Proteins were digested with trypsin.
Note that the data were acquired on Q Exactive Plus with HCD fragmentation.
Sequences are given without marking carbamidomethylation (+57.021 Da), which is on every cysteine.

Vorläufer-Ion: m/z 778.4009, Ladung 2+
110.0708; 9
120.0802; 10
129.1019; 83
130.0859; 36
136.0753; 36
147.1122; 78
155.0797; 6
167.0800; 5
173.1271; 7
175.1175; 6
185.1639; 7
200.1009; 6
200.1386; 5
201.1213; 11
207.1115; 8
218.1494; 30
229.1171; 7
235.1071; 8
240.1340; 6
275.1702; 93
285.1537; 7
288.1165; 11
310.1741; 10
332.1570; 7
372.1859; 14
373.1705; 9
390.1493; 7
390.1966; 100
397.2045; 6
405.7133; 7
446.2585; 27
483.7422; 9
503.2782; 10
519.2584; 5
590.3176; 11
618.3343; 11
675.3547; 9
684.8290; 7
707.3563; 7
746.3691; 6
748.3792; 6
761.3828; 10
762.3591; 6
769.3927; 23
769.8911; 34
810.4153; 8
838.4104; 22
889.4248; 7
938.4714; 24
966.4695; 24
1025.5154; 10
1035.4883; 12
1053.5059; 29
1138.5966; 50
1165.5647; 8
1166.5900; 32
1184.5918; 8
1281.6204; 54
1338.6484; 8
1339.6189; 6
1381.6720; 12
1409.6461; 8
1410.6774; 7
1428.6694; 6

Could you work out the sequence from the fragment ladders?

The precursor's neutral mass is 1554.787 Da, given m/z 778.4009 and charge 2+.

Start at 19.018 (water plus a proton) and follow the y series from the C-terminus:
y1 147.1122: +128.0944 = K
y2 218.1494: +71.0372 = A
y3 275.1702: +57.0208 = G
y4 390.1966: +115.0264 = D
y5 503.2782: +113.0816 = L/I
y6 590.3176: +87.0394 = S
The last y ion falls 965.48 short of MH+, which corresponds to unidentified residues

Series: b; read from: N-terminus; start: a proton (1.007):
b2 235.1071: +234.0998 = tentatively A + Y, or F + S, or H + P, order unknown
b? 519.2584: +284.1513 = tentatively Q + R, order unknown
b? 618.3343: +99.0759 = V
b? 675.3547: +57.0204 = G
b? 838.4104: +163.0557 = Y
b? 966.4695: +128.0591 = Q
b? 1053.5059: +87.0364 = S
b? 1166.5900: +113.0841 = L/I
b? 1281.6204: +115.0304 = D
b? 1338.6484: +57.0280 = G
Interval from the last b ion to the full peptide (MH+ less H2O): 199.14 = tentatively A + K, order unknown

These steps get as far as [234.0998 Da][284.1513 Da]VGYQSLDGAK, leaving the gaps open. Read L as L or I.

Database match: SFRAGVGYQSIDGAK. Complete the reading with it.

The gap of 234.0998 is SF, calculated 234.100.
The gap of 284.1513 is RAG, calculated 284.160.
Peptide mass: 1554.779 Da (calculated).

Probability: 0.99
Peaks accounted for: 120.0802: imm F | 129.1019: y1-H2O | 130.0859: y1-NH3 | 136.0753: imm Y | 147.1122: y1 | 200.1386: y2-H2O | 201.1213: y2-NH3 | 207.1115: a2 | 218.1494: y2 | 229.1171: int. ID | 235.1071: b2 | 275.1702: y3 | 285.1537: int. AGVG | 372.1859: y4-H2O | 373.1705: y4-NH3 | 390.1966: y4 | 483.7422: b9++ | 503.2782: y5 | 519.2584: b5 | 590.3176: y6 | 618.3343: b6 | 675.3547: b7 | 769.3927: precursor-H2O++ | 769.8911: precursor-H2O++ 13C | 838.4104: b8 | 966.4695: b9 | 1025.5154: a10 | 1035.4883: b10-H2O | 1053.5059: b10 | 1138.5966: a11 | 1166.5900: b11 | 1281.6204: b12 | 1338.6484: b13